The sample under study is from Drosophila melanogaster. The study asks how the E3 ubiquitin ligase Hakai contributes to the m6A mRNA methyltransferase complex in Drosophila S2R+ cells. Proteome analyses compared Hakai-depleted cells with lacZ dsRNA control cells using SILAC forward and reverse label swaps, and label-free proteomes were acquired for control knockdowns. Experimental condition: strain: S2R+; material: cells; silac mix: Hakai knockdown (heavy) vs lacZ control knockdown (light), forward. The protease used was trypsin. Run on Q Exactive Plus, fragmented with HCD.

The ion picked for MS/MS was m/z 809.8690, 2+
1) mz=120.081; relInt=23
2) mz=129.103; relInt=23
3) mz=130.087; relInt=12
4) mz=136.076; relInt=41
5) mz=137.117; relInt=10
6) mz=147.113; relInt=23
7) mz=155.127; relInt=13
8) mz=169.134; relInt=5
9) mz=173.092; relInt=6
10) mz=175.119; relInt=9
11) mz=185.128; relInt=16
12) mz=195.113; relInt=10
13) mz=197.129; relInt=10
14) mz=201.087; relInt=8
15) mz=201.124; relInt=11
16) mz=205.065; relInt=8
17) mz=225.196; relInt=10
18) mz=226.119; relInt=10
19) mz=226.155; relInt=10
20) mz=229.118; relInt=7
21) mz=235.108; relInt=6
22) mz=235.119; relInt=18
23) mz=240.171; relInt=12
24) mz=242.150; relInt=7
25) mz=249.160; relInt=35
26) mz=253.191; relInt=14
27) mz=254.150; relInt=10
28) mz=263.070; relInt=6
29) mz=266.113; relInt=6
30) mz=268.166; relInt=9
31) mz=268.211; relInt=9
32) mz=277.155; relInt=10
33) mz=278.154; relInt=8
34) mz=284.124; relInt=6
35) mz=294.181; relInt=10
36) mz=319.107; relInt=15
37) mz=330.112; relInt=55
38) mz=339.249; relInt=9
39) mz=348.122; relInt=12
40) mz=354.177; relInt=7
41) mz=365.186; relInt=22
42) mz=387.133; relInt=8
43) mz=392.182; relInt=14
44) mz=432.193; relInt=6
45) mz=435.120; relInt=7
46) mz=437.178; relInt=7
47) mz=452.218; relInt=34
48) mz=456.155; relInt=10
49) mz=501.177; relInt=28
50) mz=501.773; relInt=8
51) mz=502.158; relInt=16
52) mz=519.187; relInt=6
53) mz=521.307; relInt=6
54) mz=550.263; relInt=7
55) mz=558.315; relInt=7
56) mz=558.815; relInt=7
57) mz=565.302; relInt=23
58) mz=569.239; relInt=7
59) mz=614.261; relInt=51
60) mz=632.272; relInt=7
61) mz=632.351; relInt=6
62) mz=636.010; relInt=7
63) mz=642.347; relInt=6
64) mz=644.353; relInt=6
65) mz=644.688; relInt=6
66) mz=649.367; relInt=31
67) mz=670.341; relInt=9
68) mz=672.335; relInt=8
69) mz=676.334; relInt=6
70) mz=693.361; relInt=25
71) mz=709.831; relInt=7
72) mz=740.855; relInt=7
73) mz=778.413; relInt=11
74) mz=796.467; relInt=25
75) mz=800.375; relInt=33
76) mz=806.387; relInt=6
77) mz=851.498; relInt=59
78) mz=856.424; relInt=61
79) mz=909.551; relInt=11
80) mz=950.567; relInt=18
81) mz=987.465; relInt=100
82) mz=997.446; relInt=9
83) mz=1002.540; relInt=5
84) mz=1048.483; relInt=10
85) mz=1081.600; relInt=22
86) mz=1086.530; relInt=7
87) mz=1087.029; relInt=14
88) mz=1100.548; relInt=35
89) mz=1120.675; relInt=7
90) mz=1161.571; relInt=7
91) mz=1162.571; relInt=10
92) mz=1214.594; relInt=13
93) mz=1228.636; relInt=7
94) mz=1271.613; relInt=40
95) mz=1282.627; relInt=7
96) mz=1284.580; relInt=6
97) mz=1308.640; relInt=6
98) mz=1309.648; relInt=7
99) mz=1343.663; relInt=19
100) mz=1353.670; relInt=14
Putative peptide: EAM(+15.99)GNIMYQLSSMK
Confidence: 99%
Other candidates: none in contention
Modifications: oxidation on M3 | Chemical formula: C67H111N17O23S3 | Calculated monoisotopic mass: 1617.7201 Da | Error: +2.1 ppm | Cleavages seen: 12 of 13 | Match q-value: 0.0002 | Residues whose order the peaks leave open: E1-A2
Ions assigned: 129.103 -> y(1)-H2O, 130.087 -> y(1)-NH3, 136.076 -> immonium Y, 147.113 -> y(1), 173.092 -> a(2), 201.087 -> b(2), 201.124 -> internal LS, 205.065 -> internal M(+15.99)G, 242.150 -> internal QL, 278.154 -> y(2), 284.124 -> b(3)-CH4SO, 319.107 -> internal M(+15.99)GN, 330.112 -> b(3)-H2O, 348.122 -> b(3), 365.186 -> y(3), 387.133 -> b(4)-H2O, 432.193 -> internal M(+15.99)GNI, 452.218 -> y(4), 501.177 -> b(5)-H2O, 502.158 -> b(5)-NH3, 519.187 -> b(5), 565.302 -> y(5), 614.261 -> b(6)-H2O, 632.272 -> b(6), 676.334 -> y(6)-NH3, 693.361 -> y(6), 709.831 -> y(12)^2, 856.424 -> y(7), 987.465 -> y(8), 1100.548 -> y(9), 1214.594 -> y(10), 1271.613 -> y(11)